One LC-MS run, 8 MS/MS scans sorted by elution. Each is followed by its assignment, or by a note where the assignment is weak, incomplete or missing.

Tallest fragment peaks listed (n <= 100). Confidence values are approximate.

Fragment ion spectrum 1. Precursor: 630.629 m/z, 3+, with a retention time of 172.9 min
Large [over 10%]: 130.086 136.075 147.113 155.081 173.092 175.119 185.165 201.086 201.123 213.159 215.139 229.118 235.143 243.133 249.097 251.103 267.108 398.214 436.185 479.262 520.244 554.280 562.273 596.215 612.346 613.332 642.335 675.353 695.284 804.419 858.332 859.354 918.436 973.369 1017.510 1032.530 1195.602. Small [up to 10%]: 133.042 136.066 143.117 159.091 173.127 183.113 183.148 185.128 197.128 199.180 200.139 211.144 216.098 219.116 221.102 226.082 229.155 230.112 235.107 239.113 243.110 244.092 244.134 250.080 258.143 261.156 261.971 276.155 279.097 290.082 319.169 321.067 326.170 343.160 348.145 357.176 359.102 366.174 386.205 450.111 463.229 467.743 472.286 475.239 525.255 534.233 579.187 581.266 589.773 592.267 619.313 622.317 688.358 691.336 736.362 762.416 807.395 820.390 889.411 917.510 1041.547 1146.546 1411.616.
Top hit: LVEHPLDIDYVC[+57.0215]C[+57.0215]EK [75%]; alternatively anything else [25%]
Precursor neutral mass: 1888.865 Da
Fragment annotation: 130.086 = y1-NH3 | 133.042 = imm(C(cam)) | 136.075 = imm(Y) | 147.113 = y1 | 185.165 = a2 | 213.159 = b2 | 258.143 = y2-H2O | 276.155 = y2 | 326.170 = int(PLD) | 348.145 = y5^2 | 366.174 = int(VEH) | 436.185 = y3 | 450.111 = int(C[+57.0215]C[+57.0215]E) | 463.229 = int(VEHP) | 479.262 = b4 | 554.280 = int(PLDID) | 579.187 = y4-NH3 | 596.215 = y4 | 695.284 = y5 | 804.419 = b7 | 858.332 = y6 | 917.510 = b8 | 973.369 = y7 | 1032.530 = b9 | 1195.602 = b10 | 1411.616 = y11

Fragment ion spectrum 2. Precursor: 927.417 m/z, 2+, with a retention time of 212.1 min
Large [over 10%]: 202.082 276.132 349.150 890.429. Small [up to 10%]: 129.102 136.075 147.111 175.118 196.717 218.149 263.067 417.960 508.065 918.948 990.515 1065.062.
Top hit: SNFQN[+0.9840]GDTVPSMLEDAK [75%]; alternatively anything else [25%]
Precursor neutral mass: 1852.819 Da
Fragment annotation: 129.102 = y1-H2O | 147.111 = y1 | 202.082 = b2 | 218.149 = y2 | 276.132 = int(FQ) | 349.150 = b3 | 890.429 = y8

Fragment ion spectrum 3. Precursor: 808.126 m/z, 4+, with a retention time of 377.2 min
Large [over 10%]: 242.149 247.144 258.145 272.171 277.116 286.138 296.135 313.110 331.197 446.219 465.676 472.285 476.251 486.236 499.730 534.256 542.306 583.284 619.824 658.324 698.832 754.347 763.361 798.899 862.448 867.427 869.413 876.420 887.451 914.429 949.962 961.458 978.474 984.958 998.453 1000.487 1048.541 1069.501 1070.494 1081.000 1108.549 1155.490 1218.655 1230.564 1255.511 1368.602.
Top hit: GTHPVTFEEAC[+57.0215]TFGGLQC[+57.0215]QIQIGNHDPSK via the M+1 peak [90%]
Intensity explained: 46% | Precursor neutral mass: 3228.475 Da (M+1 peak)
Fragment annotation: 242.149 = int(LQ) | 277.116 = int(FE) | 296.135 = b3 | 331.197 = y3 | 446.219 = y4 | 499.730 = b9^2 | 583.284 = y5 | 698.832 = y12^2 | 754.347 = y7 | 867.427 = y8 | 869.413 = b8 | 876.420 = y16^2 | 949.962 = y17^2 | 998.453 = b9 | 1000.487 = y18^2 | 1069.501 = b10

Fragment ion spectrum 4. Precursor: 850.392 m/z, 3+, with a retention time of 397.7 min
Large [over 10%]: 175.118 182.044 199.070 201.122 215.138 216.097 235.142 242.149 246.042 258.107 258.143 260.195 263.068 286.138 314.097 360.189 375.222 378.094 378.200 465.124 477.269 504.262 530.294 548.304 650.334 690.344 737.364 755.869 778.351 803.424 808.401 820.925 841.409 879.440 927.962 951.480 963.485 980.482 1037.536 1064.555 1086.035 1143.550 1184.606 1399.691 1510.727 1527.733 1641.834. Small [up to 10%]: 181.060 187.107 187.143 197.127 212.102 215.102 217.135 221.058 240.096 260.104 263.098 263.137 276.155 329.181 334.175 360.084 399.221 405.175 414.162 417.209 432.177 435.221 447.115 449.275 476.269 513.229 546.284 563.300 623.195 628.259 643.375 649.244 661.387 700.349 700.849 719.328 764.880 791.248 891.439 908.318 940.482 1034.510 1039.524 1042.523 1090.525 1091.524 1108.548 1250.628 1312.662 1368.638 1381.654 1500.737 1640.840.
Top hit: DM[+15.9949]DSGTADVIQSQFPHLWEDIK via the M+1 peak [99%]
Intensity explained: 45% | Precursor neutral mass: 2548.154 Da (M+1 peak)
Fragment annotation: 199.070 = b2-CH4SO | 260.195 = y2 | 263.068 = b2 | 286.138 = int(ADV) | 314.097 = b3-CH4SO | 329.181 = int(IQS) | 360.084 = b3-H2O | 375.222 = y3 | 378.094 = b3 | 399.221 = int(ADVI) | 447.115 = b4-H2O | 465.124 = b4 | 504.262 = y4 | 623.195 = b6 | 690.344 = y5 | 700.349 = y11^2 | 700.849 = y11^2 13C | 755.869 = y12-NH3^2 | 778.351 = int(PHLWED) | 791.248 = b8-H2O | 803.424 = y6 | 820.925 = y13^2 | 908.318 = b9 | 927.962 = y15^2 | 940.482 = y7 | 963.485 = y16^2 | 1037.536 = y8 | 1042.523 = y18^2 | 1086.035 = y19^2 | 1143.550 = y20^2 | 1184.606 = y9 | 1312.662 = y10 | 1399.691 = y11 | 1510.727 = y12-NH3 | 1640.840 = y13 | 1641.834 = y13 13C

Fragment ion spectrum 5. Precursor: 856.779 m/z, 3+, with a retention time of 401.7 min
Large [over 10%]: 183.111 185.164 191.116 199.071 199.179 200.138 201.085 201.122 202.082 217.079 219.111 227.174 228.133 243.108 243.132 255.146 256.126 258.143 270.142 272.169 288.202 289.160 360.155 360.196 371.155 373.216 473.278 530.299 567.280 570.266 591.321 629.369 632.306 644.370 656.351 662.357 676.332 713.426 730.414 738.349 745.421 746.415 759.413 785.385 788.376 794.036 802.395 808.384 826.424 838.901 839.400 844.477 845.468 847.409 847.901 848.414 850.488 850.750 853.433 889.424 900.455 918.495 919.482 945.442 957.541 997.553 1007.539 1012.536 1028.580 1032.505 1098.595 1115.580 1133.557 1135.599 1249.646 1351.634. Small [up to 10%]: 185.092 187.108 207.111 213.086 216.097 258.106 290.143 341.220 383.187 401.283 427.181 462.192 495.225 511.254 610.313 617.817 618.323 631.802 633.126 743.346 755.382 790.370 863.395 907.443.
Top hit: RSSLFAPSADTFATSALNTVGIANR via the M+1 peak [99%]
Intensity explained: 27% | Precursor neutral mass: 2567.315 Da (M+1 peak)
Fragment annotation: 256.126 = int(APS) | 258.143 = int(TVG) | 289.160 = y2 | 360.196 = y3 | 371.155 = int(PSAD) | 473.278 = y4 | 530.299 = y5 | 567.280 = b11^2 | 591.321 = b5 | 629.369 = y6 | 631.802 = b12-H2O^2 | 632.306 = b12-NH3^2 | 662.357 = b6 | 676.332 = b13^2 | 730.414 = y7 | 759.413 = b7 | 853.433 = b17-H2O^2 | 900.455 = b9-NH3 | 957.541 = y9 | 1028.580 = y10 | 1032.505 = b10 | 1133.557 = b11

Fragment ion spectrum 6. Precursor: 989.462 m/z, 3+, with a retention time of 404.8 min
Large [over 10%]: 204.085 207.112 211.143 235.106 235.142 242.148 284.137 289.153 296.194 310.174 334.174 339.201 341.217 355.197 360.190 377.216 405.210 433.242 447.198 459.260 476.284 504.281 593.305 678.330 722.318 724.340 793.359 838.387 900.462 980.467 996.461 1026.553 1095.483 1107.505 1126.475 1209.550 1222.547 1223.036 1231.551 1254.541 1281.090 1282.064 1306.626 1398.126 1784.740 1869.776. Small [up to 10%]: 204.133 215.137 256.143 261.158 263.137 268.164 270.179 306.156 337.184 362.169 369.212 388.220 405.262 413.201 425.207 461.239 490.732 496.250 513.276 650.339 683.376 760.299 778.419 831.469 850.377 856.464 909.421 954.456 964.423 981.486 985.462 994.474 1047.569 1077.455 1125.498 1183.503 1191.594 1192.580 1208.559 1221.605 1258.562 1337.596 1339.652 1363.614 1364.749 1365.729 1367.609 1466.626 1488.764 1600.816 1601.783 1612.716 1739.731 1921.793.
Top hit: AVAYVPISGWHGDNMIEESANMPWYK via the M+1 peak [99%]
Intensity explained: 68% | Precursor neutral mass: 2965.364 Da (M+1 peak)
Fragment annotation: 207.112 = int(AY-CO) | 211.143 = int(PI) | 235.106 = int(AY) | 235.142 = int(YV-CO) | 242.148 = b3 | 256.143 = int(PW-CO) | 263.137 = int(YV) | 284.137 = int(PW) | 310.174 = y2 | 334.174 = int(VAY) | 355.197 = int(PISG) | 360.190 = int(YVP) | 377.216 = a4 | 405.210 = b4 | 433.242 = int(VAYV) | 447.198 = int(PWY) | 476.284 = a5 | 496.250 = y3 | 504.281 = b5 | 593.305 = y4 | 678.330 = int(PISGWH) | 724.340 = y5 | 838.387 = y6 | 909.421 = y7 | 985.462 = b18^2 | 996.461 = y8 | 1026.553 = b10-H2O | 1107.505 = y9-H2O | 1125.498 = y9 | 1126.475 = y19^2 | 1222.547 = y21-H2O^2 | 1223.036 = y21-NH3^2 | 1231.551 = y21^2 | 1254.541 = y10 | 1281.090 = y22^2 | 1367.609 = y11 | 1398.126 = y24^2 | 1612.716 = y13 | 1784.740 = y15 | 1921.793 = y16

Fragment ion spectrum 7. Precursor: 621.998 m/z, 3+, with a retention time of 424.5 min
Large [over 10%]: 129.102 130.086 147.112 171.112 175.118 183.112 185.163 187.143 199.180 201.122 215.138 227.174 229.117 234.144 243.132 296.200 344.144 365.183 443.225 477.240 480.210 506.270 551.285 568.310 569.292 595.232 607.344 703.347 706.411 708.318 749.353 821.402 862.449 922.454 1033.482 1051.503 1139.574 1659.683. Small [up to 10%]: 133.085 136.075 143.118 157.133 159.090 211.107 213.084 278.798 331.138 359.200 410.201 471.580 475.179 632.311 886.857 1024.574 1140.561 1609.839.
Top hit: LLNGTSLLETLIDDMSK via the M+1 peak [98%]
Intensity explained: 66% | Precursor neutral mass: 1862.972 Da (M+1 peak)
Fragment annotation: 129.102 = y1-H2O | 130.086 = y1-NH3 | 147.112 = y1 | 183.112 = int(SL-H2O) | 187.143 = int(TL-CO) | 199.180 = a2 | 201.122 = int(SL) | 215.138 = int(TL) | 227.174 = b2 | 229.117 = int(ID) | 234.144 = y2 | 243.132 = int(LE) | 344.144 = int(IDD) | 365.183 = y3 | 475.179 = int(IDDM) | 480.210 = y4 | 568.310 = b6-H2O | 569.292 = b6-NH3 | 595.232 = y5 | 708.318 = y6 | 821.402 = y7 | 922.454 = y8 | 1033.482 = y9-H2O | 1051.503 = y9

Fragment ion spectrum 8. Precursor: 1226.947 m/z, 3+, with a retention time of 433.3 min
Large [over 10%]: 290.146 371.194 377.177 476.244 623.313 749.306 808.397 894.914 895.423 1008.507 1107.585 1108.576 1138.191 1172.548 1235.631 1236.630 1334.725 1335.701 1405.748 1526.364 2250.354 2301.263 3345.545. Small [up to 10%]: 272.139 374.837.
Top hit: DDKQFDPFAENPVDGIIAADLAVQVISGQFVSDR via the M+2 peak [85%]; alternatively anything else [15%]
Intensity explained: 79% | Precursor neutral mass: 3677.819 Da (M+2 peak)
Fragment annotation: 272.139 = y2-H2O | 290.146 = y2 | 371.194 = int(IAAD) | 377.177 = y3 | 476.244 = y4 | 623.313 = y5 | 749.306 = b6 | 808.397 = y7 | 894.914 = b16^2 | 895.423 = y8 | 1008.507 = y9 | 1107.585 = y10 | 1235.631 = y11 | 1236.630 = y11 13C | 1334.725 = y12 | 1405.748 = y13

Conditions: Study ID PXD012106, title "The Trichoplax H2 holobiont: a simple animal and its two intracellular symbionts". Sample from Trichoplax sp. H2. Sample conditions: material: whole animals. Protease used: trypsin. Fragmentation was carried out by HCD, with Q Exactive as the instrument.